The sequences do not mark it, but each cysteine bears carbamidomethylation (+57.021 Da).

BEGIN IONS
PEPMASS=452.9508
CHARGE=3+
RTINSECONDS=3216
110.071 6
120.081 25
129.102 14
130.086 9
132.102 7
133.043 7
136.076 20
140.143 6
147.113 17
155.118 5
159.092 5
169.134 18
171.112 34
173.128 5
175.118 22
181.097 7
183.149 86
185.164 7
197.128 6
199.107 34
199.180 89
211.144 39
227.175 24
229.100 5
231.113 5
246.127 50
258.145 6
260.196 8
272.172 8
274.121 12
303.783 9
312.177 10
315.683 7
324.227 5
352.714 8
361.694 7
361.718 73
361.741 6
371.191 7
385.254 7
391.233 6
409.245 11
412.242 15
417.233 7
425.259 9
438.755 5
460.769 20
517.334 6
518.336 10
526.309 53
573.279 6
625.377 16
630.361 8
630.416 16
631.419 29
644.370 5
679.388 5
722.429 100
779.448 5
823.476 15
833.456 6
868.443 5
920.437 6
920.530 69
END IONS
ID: ILPLPTPVTIHR (confidence 99%)
Modifications: none; Monoisotopic mass: 1355.8289 Da; Explained intensity: 66%; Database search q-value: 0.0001; Source protein: FERM, ARHGEF and pleckstrin domain-containing protein 1-like (LOC116291639, A0A6P8HFU6); Residues: 1083-1094; Residues the ladder does not order: none
Fragment matches: 110.071 = H immonium, 169.134 = int PV-CO, 171.112 = int PT-CO, 175.118 = y1+, 181.097 = int PT-H2O, 183.149 = int LP-CO, 197.128 = int PV, 199.107 = int PT, 199.180 = a2+, 211.144 = int LP, 227.175 = b2+, 312.177 = y2+, 324.227 = b3+, 352.714 = y6-H2O++, 361.718 = y6++, 409.245 = int PLPT, 412.242 = y7++, 425.259 = y3+, 460.769 = y8++, 526.309 = y4+, 625.377 = y5+, 722.429 = y6+, 823.476 = y7+, 920.530 = y8+

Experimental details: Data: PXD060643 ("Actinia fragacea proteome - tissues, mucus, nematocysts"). The biological material was derived from Actinia fragacea. Protein digestion was performed with trypsin. Which instrument? Q Exactive HF.